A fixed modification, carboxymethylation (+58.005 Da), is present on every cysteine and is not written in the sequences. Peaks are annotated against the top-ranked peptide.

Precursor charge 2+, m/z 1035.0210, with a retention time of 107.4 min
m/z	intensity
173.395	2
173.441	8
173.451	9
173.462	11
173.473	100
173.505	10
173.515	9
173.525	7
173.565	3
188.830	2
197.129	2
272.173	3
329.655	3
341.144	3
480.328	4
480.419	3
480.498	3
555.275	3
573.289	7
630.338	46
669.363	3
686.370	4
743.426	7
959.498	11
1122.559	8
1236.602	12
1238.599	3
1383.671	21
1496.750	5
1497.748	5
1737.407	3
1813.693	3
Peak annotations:
272.173	y2
630.338	y5
743.426	y6
959.498	y8
1122.559	y9
1236.602	y10
1383.671	y11
1496.750	y12
573.289	b5
686.370	b6
197.129	b2-H2O
555.275	b5-H2O
1497.748	y12 M+1
First choice: LTETQIFNYSEIPNFPR
ID confidence: very high
Calculated monoisotopic mass: 2068.0266 Da
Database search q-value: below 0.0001
Organism: Sus scrofa
Residues the ladder does not order: L1-Q5, S10-E11, P13-F15, P16-R17

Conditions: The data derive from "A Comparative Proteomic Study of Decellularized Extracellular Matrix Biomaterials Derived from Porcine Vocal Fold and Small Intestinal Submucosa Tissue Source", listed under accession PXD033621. Species: Sus scrofa. Sample details: material: vocal fold; treatment: native (not decellularized). For digestion, trypsin was used. Analysis was carried out on Orbitrap Fusion.